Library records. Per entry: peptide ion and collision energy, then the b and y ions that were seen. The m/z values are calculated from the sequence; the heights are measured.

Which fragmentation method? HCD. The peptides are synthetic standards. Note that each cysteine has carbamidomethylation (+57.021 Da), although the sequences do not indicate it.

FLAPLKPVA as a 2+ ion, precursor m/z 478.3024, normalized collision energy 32
189.123 2 y2
261.160 100 b2
286.176 37 y3
312.708 57 y6++
332.197 11 b3
348.226 5 y7++
414.271 26 y4
527.355 10 y5
624.408 49 y6
695.445 47 y7
808.529 3 y8

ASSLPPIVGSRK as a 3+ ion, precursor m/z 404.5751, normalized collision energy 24
159.076 5 b2
378.740 5 y7++
427.266 100 y8++
447.267 5 y4
483.808 4 y9++
527.324 6 y10++
546.336 6 y5
570.840 5 y11++
659.420 1 y6
756.473 7 y7
853.525 6 y8

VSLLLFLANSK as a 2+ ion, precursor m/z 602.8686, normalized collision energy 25
147.113 3 y1
187.108 12 b2
234.145 4 y2
300.192 18 b3
348.188 19 y3
413.276 32 b4
419.225 23 y4
509.818 10 y9++
526.360 14 b5
532.309 25 y5
673.428 3 b6
679.377 100 y6
786.512 3 b7
792.461 94 y7
857.549 4 b8
905.545 49 y8
1018.630 30 y9
1105.662 17 y10

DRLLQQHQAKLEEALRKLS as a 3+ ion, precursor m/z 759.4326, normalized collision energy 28
106.050 10 y1
110.071 17 imm H
219.134 10 y2
272.135 7 b2
347.229 14 y3
446.243 24 b7++
503.330 10 y4
510.273 91 b8++
545.791 60 b9++
593.861 14 y10++
609.839 100 b10++
626.362 17 b5
629.380 10 y11++
666.381 57 b11++
687.451 12 y6
693.409 29 y12++
730.902 55 b12++
754.421 91 b6
761.939 19 y13++
795.423 24 b13++
816.494 26 y7
830.942 12 b14++
887.484 7 b15++
891.480 29 b7
945.536 45 y8
946.539 19 y16++
1019.538 10 b8
1058.620 48 y9
1186.715 12 y10
1257.753 19 y11